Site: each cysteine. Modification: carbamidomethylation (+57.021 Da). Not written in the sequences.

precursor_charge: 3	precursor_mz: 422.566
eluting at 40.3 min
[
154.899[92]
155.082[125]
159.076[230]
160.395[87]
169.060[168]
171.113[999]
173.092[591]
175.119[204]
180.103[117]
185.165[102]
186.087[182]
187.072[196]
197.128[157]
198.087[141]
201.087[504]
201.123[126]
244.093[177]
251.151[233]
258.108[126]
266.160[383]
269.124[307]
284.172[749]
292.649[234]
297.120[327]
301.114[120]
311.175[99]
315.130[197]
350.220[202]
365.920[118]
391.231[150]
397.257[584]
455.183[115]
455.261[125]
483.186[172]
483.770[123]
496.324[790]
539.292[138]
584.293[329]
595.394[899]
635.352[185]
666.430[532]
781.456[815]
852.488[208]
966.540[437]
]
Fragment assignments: 284.17 y2 +HK; 397.26 y3 +L; 496.32 y4 +V; 595.39 y5 +V; 666.43 y6 +A; 781.46 y7 +N(deam); 391.23 y7²⁺; 852.49 y8 +A; 455.26 y9²⁺ +G; 966.54 y10 +G; 483.77 y10²⁺; 171.11 b2 +VA; 266.16 y2-H2O; 539.29 y11-H2O²⁺; 159.08 int EG-CO; 169.06 int EG-H2O; 173.09 int AE-CO; 186.09 int GGA; 187.07 int EG; 201.09 int AE; 244.09 int EGG; 251.15 int LH; 258.11 int AEG; 301.11 int GGAN(deam); 315.13 int AEGG; 350.22 int VLH
Plausible peptides:
1. VAEGGAN(deam)AVVLHK (prob. 0.99)
Formula: C55H92N16O18
Calculated monoisotopic mass: 1264.6776 Da
Matched intensity: 76%
Neutral mass: 1264.676 Da
Residues whose order the peaks leave open: V1-A2, H12-K13

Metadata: Organism of origin: Aquifex aeolicus. Sample conditions: strain: VF5; material: cells; medium: SME mineral medium with H2/CO2 and thiosulfate; time: late exponential phase; extract: soluble fraction. Digested with trypsin. The instrument was Q Exactive, and the fragmentation method was HCD.